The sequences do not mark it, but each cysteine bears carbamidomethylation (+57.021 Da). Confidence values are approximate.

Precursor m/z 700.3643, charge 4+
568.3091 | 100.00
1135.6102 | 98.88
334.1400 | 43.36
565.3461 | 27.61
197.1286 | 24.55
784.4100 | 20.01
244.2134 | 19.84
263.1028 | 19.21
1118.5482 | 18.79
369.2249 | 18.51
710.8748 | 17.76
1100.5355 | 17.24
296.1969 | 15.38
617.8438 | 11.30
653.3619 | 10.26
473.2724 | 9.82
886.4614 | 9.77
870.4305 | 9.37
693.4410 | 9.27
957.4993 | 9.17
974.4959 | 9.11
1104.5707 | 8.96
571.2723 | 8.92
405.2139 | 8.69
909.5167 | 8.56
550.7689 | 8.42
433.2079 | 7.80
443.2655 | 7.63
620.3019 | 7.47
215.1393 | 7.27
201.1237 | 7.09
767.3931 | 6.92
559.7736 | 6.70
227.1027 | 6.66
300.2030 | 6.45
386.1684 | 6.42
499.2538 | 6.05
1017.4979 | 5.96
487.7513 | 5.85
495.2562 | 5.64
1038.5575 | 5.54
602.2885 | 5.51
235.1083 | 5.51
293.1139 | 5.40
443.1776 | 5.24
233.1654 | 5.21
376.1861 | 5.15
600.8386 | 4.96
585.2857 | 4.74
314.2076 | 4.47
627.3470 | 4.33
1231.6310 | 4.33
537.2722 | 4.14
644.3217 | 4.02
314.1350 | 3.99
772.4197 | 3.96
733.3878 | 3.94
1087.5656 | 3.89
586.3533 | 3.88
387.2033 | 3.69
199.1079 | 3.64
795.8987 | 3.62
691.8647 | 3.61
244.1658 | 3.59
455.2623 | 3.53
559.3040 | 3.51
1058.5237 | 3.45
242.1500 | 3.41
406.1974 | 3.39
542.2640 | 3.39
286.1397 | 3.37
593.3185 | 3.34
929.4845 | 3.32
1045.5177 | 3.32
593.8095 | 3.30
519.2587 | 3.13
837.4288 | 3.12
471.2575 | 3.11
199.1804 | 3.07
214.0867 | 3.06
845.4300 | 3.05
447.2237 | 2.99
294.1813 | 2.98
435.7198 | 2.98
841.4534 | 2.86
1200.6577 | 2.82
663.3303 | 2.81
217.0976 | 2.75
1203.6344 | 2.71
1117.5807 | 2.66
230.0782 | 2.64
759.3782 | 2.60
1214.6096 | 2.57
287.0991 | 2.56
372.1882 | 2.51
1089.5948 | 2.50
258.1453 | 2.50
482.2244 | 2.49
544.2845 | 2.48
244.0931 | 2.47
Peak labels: 197.1286: internal VP; 199.1079: internal PE-CO; 215.1393: internal TI; 227.1027: internal PE; 230.0782: internal ND; 235.1083: internal DF-CO; 244.0931: internal QD; 258.1453: internal EK; 263.1028: internal DF; 286.1397: internal DAV; 287.0991: internal GND; 294.1813: internal PVP; 314.1350: internal PES; 334.1400: internal FDA; 369.2249: y3+; 372.1882: internal KQD; 376.1861: internal IFD; 386.1684: b4+; 433.2079: internal FDAV; 435.7198: b8++; 443.1776: internal PESE; 447.2237: internal IFDA; 455.2623: y8++; 471.2575: a5+; 482.2244: b5-NH3+; 499.2538: b5+; 519.2587: internal KQDF; 550.7689: b10-H2O++; 559.3040: y10-H2O++; 559.7736: b10++; 565.3461: y5+; 568.3091: y10++; 571.2723: internal PESEK; 617.8438: y11++; 627.3470: b6+; 653.3619: y12++; 693.4410: y6+; 710.8748: y13++; 784.4100: y14++; 870.4305: b8+; 909.5167: y8+; 1017.4979: b9+; 1038.5575: y9+; 1100.5355: b10-H2O+; 1118.5482: b10+; 1135.6102: y10+; 1203.6344: a11+; 1214.6096: b11-NH3+; 1231.6310: b11+
Proposed sequence: VGNDLKQDFTIFDAVPESEKPVPPR (confident)
Modifications: none
Formula: C126H196N32O40
Mass error: -0.2 ppm
Matched intensity: 69%
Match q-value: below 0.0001
Protein's organism: Entamoeba histolytica
Precursor neutral mass: 2797.428 Da
Stretches of unproven order: V1-D4, Q7-D8, S18-E19, P21-V22, P23-R25

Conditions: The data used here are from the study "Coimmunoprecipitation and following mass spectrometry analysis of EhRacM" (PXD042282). The origin of the sample is Entamoeba histolytica HM-1:IMSS. Sample conditions: strain: HM-1:IMSS; material: trophozoites; genotype: HA-EhRacM overexpression; treatment: DSP crosslinking; medium: BIS medium; extract: anti-HA co-immunoprecipitation eluate. The digestion used trypsin. Spectra from Orbitrap Fusion Lumos.